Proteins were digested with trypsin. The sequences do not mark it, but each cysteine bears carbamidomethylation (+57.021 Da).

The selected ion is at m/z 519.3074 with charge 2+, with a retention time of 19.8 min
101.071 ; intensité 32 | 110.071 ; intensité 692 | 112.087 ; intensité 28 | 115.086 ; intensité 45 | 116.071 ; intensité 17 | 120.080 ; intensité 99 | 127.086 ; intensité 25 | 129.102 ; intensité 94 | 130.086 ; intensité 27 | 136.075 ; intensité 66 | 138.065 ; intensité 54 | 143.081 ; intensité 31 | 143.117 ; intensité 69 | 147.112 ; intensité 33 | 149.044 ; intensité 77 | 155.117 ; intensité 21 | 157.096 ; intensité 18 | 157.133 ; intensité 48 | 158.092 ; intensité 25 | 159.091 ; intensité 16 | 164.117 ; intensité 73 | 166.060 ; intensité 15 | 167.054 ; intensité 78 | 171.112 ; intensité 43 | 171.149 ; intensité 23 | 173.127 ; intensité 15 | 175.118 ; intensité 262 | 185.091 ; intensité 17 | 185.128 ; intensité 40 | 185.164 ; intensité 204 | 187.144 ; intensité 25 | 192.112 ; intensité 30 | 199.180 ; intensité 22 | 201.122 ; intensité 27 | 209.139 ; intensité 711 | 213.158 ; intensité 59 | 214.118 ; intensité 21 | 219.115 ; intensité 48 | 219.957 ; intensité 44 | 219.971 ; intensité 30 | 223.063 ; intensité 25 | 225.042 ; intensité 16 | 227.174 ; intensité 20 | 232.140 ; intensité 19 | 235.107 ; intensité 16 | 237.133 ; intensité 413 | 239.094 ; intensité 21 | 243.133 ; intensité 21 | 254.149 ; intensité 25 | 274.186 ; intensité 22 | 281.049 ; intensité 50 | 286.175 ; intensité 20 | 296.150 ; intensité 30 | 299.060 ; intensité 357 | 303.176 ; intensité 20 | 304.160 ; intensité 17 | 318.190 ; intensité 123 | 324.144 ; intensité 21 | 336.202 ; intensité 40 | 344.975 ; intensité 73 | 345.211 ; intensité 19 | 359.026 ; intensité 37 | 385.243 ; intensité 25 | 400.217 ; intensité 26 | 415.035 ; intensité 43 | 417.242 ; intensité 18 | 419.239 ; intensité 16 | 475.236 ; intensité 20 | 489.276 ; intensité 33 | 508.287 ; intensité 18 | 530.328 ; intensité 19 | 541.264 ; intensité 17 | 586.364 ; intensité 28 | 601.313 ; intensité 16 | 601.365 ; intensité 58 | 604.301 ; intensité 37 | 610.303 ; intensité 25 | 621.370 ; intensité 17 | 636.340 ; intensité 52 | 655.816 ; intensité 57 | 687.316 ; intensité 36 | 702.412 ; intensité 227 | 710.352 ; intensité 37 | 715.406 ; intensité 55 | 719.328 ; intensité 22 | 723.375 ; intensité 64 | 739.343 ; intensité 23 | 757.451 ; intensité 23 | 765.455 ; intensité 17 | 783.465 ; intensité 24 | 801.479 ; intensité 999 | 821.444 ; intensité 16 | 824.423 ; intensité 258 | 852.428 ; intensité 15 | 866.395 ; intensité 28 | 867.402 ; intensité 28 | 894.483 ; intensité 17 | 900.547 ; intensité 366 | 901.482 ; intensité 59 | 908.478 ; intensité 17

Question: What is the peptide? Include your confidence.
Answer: HVVTALLER (prob. 0.99)

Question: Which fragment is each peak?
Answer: 175.118 y1 +R, 304.160 y2 +E, 417.242 y3 +L, 530.328 y4 +L, 601.365 y5 +A, 702.412 y6 +T, 801.479 y7 +V, 900.547 y8 +V, 237.133 b2 +HV, 336.202 b3 +V, 508.287 b5 +TA, 621.370 b6 +L, 158.092 y1-NH3, 400.217 y3-NH3, 783.465 y7-H2O, 318.190 b3-H2O, 419.239 b4-H2O, 209.139 a2, 157.133 int. AL-CO, 173.127 int. VT-CO, 185.128 int. AL, 199.180 int. LL-CO, 201.122 int. VT, 227.174 int. LL, 243.133 int. LE, 286.175 int. TAL, 385.243 int. VTAL, 110.071 immonium H, 112.087 immonium R-NH3